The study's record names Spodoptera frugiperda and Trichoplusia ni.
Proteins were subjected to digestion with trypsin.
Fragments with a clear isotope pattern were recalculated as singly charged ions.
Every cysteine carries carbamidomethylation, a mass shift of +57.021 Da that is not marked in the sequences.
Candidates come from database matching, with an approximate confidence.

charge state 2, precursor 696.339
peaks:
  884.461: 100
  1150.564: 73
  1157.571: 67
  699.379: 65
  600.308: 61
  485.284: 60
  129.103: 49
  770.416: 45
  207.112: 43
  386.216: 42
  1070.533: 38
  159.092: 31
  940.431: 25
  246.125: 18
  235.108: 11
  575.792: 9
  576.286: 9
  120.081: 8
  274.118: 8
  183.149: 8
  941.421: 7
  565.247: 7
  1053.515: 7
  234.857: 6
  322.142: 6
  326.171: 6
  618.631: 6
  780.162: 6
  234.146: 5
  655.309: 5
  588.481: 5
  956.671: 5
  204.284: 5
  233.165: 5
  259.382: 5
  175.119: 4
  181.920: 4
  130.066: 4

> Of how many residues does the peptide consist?
13 residues.

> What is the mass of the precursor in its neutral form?
Multiplying (m/z − 1.00728) by 2 gives a neutral mass of 1390.663 Da.

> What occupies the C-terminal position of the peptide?
Arginine, symbol R.

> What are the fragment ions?
175.119 = y1, 386.216 = y4, 485.284 = y5, 600.308 = y6, 699.379 = y7, 770.416 = y8, 884.461 = y9, 1070.533 = y10, 1157.571 = y11, 235.108 = b2, 322.142 = b3, 1053.515 = y10-NH3, 207.112 = a2, 246.125 = int(SW-CO), 274.118 = int(SW), 120.081 = imm. F, 159.092 = imm. W

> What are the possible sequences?
SFSWNAVDVGPGR
Match confidence: 0.99

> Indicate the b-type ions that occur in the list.
b2 and b3.

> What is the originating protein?
Putative alpha-L-fucosidase (LOC113504563, A0A7E5WRD8, Trichoplusia ni), residues 151 to 163 (not unique: other genes encoding it, 1).